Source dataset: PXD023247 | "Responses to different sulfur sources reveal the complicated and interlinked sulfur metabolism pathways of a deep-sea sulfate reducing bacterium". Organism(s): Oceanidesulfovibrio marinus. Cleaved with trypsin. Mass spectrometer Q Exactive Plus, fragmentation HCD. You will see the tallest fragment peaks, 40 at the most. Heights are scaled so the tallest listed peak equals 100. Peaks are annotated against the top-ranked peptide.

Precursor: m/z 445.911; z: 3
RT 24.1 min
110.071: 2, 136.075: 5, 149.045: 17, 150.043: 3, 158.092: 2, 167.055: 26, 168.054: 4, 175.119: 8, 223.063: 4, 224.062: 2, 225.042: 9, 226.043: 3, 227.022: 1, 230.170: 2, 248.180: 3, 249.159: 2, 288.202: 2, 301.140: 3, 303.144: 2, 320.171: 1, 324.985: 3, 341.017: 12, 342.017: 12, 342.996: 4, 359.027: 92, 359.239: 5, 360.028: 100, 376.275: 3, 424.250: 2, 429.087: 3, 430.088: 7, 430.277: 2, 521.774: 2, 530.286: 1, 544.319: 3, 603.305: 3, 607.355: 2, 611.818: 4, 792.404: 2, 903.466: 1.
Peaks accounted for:
y1	175.119
y2	288.202
y3	359.239
y4	430.277
y5	544.319
y8	903.466
y9++	530.286
y10++	611.818
b6	792.404
y1-NH3	158.092
y9-NH3++	521.774
y10-NH3++	603.305
a2	249.159
immonium Y	136.075
Putative peptide: LYRPFDNAALR - probable, 90%
Protein: Pyruvate:ferredoxin oxidoreductase (nifJ, A0ABX6NC80)
Protein positions: 304-314
Organism: Oceanidesulfovibrio marinus
Precursor neutral mass: 1334.711 Da
Order not fixed by the main ion series: P4-D6